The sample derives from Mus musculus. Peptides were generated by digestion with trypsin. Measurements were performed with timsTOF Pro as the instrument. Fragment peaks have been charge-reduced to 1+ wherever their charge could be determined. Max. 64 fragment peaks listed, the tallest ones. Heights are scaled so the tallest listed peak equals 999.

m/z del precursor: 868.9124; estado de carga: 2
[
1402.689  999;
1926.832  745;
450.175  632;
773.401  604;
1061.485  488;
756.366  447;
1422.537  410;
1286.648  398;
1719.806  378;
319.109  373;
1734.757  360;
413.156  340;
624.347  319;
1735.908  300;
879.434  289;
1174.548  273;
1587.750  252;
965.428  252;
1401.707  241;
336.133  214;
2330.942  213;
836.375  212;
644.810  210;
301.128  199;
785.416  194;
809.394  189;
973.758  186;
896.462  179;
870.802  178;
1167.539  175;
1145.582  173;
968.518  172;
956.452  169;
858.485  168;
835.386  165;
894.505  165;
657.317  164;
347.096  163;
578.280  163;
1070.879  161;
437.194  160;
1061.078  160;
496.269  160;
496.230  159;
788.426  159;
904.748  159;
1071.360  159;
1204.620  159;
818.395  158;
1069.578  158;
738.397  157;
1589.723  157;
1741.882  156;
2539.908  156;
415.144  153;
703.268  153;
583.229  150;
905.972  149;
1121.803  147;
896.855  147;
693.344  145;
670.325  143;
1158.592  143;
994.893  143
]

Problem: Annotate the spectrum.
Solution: 336.133 [y(2)], 450.175 [y(3)], 773.401 [y(6)], 835.386 [b(7)], 1061.485 [b(9)], 1174.548 [b(10)], 1401.707 [b(12)], 1587.750 [b(13)], 756.366 [y(6)-NH3], 644.810 [y(10)-H2O 2+], 413.156 [b(4)-H2O], 624.347 [PLLNW internal]

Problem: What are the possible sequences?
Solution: EATEKEFEPLLNWM (confidence 0.99)

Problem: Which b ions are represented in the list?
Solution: b7, b9, b10, b12 and b13.

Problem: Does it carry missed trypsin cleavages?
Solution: 1 missed: after K5.

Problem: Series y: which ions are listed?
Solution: y2, y3 and y6.